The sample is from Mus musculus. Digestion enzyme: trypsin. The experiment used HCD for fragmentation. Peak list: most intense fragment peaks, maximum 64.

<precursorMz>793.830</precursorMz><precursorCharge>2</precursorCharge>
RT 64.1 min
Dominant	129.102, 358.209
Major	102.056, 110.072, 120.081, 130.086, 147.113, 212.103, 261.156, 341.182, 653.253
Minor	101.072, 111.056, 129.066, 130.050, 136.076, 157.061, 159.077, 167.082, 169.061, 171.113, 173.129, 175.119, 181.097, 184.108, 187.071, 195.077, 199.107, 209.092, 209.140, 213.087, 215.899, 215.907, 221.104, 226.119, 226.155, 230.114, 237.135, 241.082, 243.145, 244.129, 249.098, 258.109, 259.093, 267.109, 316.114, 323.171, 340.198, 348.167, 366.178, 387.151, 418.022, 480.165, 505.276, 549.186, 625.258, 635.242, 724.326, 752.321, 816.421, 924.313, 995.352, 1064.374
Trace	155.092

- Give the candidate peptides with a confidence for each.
    AGEEEHVY[Phospho]SFPNK | very strong

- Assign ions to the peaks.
  101.072 = a2, 102.056 = Imm-E, 110.072 = Imm-H, 111.056 = b2-H2O, 120.081 = Imm-F, 129.066 = b2, 129.102 = y1-H2O, 130.086 = y1-NH3, 136.076 = Imm-Y, 147.113 = y1, 159.077 = int GE-CO, 169.061 = int GE-H2O, 184.108 = int PN-CO, 187.071 = int GE, 209.140 = int HV-CO, 212.103 = int PN, 230.114 = a3, 237.135 = int HV, 241.082 = int EE-H2O, 243.145 = y2-H2O, 244.129 = y2-NH3, 249.098 = int EH-H2O, 258.109 = b3, 259.093 = int EE, 261.156 = y2, 267.109 = int EH, 316.114 = int GEE, 340.198 = y3-H2O, 341.182 = y3-NH3, 348.167 = int EHV-H2O, 358.209 = y3, 366.178 = int EHV, 387.151 = b4, 480.165 = int HVY[Phospho], 505.276 = y4, 625.258 = a6, 635.242 = b6-H2O, 653.253 = b6, 724.326 = a7, 752.321 = b7, 995.352 = b8, 1064.374 = b9-H2O